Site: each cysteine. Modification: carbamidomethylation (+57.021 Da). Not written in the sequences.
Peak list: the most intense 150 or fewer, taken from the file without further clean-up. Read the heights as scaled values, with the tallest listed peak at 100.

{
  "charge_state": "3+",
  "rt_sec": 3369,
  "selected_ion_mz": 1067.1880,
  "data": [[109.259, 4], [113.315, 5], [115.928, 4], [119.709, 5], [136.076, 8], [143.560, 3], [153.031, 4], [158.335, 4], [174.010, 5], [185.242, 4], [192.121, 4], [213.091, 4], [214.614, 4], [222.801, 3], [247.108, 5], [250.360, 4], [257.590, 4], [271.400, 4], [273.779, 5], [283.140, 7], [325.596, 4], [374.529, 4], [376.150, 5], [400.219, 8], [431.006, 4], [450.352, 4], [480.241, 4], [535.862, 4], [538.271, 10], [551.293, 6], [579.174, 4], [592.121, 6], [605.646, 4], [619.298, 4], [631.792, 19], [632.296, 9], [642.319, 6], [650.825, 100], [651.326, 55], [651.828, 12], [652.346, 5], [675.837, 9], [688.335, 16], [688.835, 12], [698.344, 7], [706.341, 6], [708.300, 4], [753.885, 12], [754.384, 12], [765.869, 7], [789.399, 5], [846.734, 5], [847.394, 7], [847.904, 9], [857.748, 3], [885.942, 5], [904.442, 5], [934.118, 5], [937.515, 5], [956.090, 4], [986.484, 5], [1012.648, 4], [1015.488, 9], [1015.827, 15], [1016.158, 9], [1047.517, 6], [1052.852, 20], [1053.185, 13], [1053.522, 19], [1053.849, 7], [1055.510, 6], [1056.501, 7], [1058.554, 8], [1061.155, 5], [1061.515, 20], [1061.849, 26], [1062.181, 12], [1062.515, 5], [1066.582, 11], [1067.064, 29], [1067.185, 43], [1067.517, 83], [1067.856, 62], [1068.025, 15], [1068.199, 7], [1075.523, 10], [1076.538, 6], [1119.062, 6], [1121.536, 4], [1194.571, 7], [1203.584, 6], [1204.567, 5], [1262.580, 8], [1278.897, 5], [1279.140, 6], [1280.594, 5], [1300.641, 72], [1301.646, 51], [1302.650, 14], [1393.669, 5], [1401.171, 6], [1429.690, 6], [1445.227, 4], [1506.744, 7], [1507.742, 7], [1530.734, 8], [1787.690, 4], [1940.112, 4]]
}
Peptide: (carb)-LSGVQDGHQDISLLYTEPGAGQTHTAASFR
How sure: probable
Formula: C137H211N41O48 | Error: +2.9 ppm | Bond coverage: 13 of 29 | Neutral mass: 3198.542 Da | Residues the ladder does not order: L1-V4, Q5-D6, G7-S12, G19-A20, G21-T23, A26-R30
Assigned peaks:
  136.076 imm. Y
  283.140 b3-H2O
  400.219 b4
  538.271 y10^2
  551.293 y5
  631.792 b12-H2O^2
  632.296 b12-H2O^2 13C
  642.319 y13-NH3^2
  650.825 y13^2
  651.326 y13^2 13C
  651.828 y13^2 13C2
  652.346 y6
  688.335 b13-H2O^2
  688.835 b13-H2O^2 13C
  706.341 y14-H2O^2
  753.885 b14^2
  754.384 b14^2 13C
  765.869 y15^2
  789.399 y7
  847.394 y16^2
  847.904 y16^2 13C
  885.942 b16^2
  1061.515 precursor-NH3^3
  1061.849 precursor-NH3^3 13C
  1062.181 precursor-NH3^3 13C2
  1062.515 precursor-NH3^3 13C3
  1067.185 precursor^3
  1067.517 precursor^3 13C
  1067.856 precursor^3 13C2
  1068.199 precursor^3 13C3
  1075.523 y10
  1203.584 y12
  1262.580 b12-H2O
  1279.140 y24^2
  1280.594 b12
  1300.641 y13
  1301.646 y13 13C
  1302.650 y13 13C2
  1393.669 b13
  1429.690 y14
  1506.744 b14
  1507.742 b14 13C
  1530.734 y15

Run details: The sample was prepared from Homo sapiens. Proteins were digested with trypsin. Fragmentation was done with HCD.